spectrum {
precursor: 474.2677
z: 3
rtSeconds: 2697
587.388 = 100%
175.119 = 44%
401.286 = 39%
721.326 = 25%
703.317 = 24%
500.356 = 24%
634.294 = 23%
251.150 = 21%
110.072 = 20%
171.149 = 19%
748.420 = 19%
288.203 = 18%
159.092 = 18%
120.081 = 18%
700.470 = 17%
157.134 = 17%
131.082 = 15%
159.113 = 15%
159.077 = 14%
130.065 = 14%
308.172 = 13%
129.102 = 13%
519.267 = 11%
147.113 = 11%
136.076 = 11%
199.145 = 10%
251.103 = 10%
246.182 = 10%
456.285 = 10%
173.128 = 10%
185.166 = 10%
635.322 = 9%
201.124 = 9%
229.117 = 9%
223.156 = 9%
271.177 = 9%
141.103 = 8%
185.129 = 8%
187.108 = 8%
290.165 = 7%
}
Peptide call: HLGPNDSLSVLIR
Match confidence: 0.99
Lower-ranked matches: nothing close
Modifications: none
Monoisotopic mass: 1419.7834 Da
Precursor error: -1.5 ppm
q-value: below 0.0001
Protein match: Uncharacterized protein (FRAAL4996, Q0RFV3)
Location: 714-726
Peaks accounted for: y5 at 587.388 | y1 at 175.119 | y3 at 401.286 | b7 at 721.326 | b7-H2O at 703.317 | y4 at 500.356 | b6 at 634.294 | b2 at 251.150 | imm. H at 110.072 | y2 at 288.203 | y6 at 700.470 | int(SV-CO) at 159.113 | b3 at 308.172 | b5 at 519.267 | int(SL-CO) at 173.128 | int(SL) at 201.124 | a2 at 223.156 | y2-NH3 at 271.177 | int(SV) at 187.108 | b3-H2O at 290.165

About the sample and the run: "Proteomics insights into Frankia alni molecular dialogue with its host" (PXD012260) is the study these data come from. Organism: Frankia alni ACN14a. Digestion: trypsin. The instrument was Q Exactive.